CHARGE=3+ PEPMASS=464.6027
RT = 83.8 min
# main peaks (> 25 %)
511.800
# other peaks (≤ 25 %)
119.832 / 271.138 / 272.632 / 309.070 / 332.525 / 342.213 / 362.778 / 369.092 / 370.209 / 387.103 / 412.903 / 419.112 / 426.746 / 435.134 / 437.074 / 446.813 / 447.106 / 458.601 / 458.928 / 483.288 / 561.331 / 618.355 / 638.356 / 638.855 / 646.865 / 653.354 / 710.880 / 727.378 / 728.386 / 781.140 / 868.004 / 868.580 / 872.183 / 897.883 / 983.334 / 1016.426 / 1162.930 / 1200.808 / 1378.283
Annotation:
426.746 y7++
483.288 y8++
511.800 y9++
561.331 y10++
618.355 y11++
646.865 y12++
271.138 b3
370.209 b4
638.356 y12-NH3++
342.213 a4
458.601 parent-H2O+++
458.928 parent-NH3+++
638.855 y12-NH3++ M+1
Putative peptide: VGNVGLRPPMVPR - confident, 99%
Modifications: none
Formula: C61H106N20O15S
Monoisotopic mass: 1390.7867 Da
Bonds covered: 6 of 12
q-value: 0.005
Protein match: Lysophosphatidylcholine acyltransferase 2 (LPCAT2, Q7L5N7)

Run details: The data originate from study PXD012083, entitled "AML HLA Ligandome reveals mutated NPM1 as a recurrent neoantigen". Sample origin: Homo sapiens. Sample details: material: peripheral blood mononuclear cells; clinical group: acute myeloid leukemia; extract: HLA-bound peptides (immunoprecipitation). No protease was added before measurement. MS/MS fragmentation: CID.